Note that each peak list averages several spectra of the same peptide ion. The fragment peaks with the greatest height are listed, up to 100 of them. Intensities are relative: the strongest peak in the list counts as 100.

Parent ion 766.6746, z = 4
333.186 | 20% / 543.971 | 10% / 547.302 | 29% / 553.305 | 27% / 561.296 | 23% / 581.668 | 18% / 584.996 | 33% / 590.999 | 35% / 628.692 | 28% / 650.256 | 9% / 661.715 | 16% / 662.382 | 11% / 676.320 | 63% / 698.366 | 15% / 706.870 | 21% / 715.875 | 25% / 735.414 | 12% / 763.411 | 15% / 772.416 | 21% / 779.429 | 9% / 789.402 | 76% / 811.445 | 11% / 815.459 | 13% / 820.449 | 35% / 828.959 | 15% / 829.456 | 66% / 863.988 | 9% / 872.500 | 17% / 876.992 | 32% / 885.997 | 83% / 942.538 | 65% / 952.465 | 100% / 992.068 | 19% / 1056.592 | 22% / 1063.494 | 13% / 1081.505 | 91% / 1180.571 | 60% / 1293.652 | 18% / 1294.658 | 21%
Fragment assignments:
333.186,y2 +WK
561.296,y4 +EV
676.320,y5 +D
789.402,y6 +I
952.465,y7 +Y
1081.505,y8 +E
1180.571,y9 +V
1293.652,y10 +I
735.414,b14++
829.456,b16++ +ST
553.305,b16+++
885.997,b17++ +I
590.999,b17+++
942.538,b18++ +I
628.692,b18+++
992.068,b19++ +V
661.715,b19+++
1056.592,b20++ +E
1063.494,y8-H2O
662.382,b13-NH3++
820.449,b16-H2O++
876.992,b17-H2O++
1294.658,y10 iso1
Peptide call: KVPVLVHDGKPVAESTIIVEYIDEVWK [0.90]
Modified residues: none; Formula: C143H227N33O41; Monoisotopic mass: 3062.6692 Da; Intensity explained: 78%

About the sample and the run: The material is from Zea mays. Fragmentation was carried out by CID.